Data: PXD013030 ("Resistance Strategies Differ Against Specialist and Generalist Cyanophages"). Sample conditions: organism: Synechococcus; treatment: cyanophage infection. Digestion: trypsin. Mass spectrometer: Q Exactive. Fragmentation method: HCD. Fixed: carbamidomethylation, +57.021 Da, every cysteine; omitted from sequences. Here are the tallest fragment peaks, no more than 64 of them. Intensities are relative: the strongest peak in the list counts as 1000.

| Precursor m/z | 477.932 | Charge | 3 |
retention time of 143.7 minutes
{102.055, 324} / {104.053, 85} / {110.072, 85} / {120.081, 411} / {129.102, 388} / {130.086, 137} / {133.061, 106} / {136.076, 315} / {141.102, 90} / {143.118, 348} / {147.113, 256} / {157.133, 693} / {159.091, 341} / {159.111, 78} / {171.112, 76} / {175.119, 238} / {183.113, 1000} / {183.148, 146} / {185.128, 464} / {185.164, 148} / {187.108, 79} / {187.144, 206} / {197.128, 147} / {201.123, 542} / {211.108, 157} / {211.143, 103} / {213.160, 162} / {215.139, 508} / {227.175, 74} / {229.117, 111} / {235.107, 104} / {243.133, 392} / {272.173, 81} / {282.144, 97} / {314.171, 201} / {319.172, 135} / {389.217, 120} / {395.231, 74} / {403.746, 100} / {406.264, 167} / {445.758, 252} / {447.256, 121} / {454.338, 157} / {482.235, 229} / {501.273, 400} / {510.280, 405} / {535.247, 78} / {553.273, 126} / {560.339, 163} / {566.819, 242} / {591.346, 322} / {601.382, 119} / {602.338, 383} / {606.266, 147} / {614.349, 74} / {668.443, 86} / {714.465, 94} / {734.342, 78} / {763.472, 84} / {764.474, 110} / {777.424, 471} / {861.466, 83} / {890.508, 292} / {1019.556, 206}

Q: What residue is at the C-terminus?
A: K (lysine).

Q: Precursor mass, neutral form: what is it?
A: 1430.774 Da, i.e. (m/z − 1.00728) × 3.

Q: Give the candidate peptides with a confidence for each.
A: EVALELWNTTKK, 99%

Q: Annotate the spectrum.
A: 102.055 is a1, 129.102 is y1-H2O, 130.086 is y1-NH3, 147.113 is y1, 159.091 is imm(W), 201.123 is a2, 211.108 is b2-H2O, 229.117 is b2, 282.144 is b3-H2O, 314.171 is internal-ALE, 389.217 is y6²⁺, 395.231 is b4-H2O, 445.758 is y7²⁺, 501.273 is y8-H2O²⁺, 510.280 is y8²⁺, 566.819 is y9²⁺, 591.346 is y5, 602.338 is y10²⁺, 777.424 is y6, 890.508 is y7, 1019.556 is y8
Probable second peptide in the scan: KLVIPPDLAYGSR, 3+, precursor 476.94. Ions: 175.119 is y1, 319.172 is y3, 454.338 is b4, 482.235 is y4, 553.273 is y5, 763.472 is b7